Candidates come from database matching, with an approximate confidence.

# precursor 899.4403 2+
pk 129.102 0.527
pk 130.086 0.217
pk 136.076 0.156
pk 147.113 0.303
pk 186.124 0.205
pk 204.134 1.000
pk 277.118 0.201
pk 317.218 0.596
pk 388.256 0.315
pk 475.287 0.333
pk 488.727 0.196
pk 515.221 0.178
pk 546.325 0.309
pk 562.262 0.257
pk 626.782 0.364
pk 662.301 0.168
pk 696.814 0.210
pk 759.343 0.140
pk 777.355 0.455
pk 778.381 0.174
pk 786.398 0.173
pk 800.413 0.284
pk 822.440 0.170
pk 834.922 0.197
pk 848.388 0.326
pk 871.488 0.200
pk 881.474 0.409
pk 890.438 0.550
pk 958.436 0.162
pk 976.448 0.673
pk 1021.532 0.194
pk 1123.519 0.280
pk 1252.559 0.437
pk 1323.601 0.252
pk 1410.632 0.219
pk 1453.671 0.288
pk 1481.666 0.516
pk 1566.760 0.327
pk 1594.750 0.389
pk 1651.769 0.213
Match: EGGRDYVAQFEASALGK (99%)
Mods: none; Molecular formula: C78H120N22O27; Precursor error: -1.8 ppm; Intensity explained: 90%; Bonds covered: 12 of 16; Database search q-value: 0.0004; Residues whose order the peaks leave open: G2-D5, Y6-V7
Assigned peaks:
ion	m/z
y1-H2O	129.102
y1-NH3	130.086
Imm-Y	136.076
y1	147.113
y2-H2O	186.124
y2	204.134
internal FE	277.118
y3	317.218
y4	388.256
y5	475.287
b9 2+	488.727
b5	515.221
y6	546.325
b10 2+	562.262
b11 2+	626.782
b12 2+	662.301
b13-H2O 2+	696.814
b7-H2O	759.343
b7	777.355
y8	822.440
y16 2+	834.922
b8	848.388
p-H2O 2+	890.438
b9-H2O	958.436
b9	976.448
y10	1021.532
b10	1123.519
b11	1252.559
b12	1323.601
b13	1410.632
a14	1453.671
b14	1481.666
a15	1566.760
b15	1594.750
b16	1651.769

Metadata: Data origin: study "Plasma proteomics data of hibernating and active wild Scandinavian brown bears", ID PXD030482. Sample species: Ursus arctos arctos. The sample: material: blood plasma (EDTA); extract: 50K MWCO filter permeate. Proteolysis was carried out with trypsin. MS/MS on Q Exactive HF, fragmentation by HCD.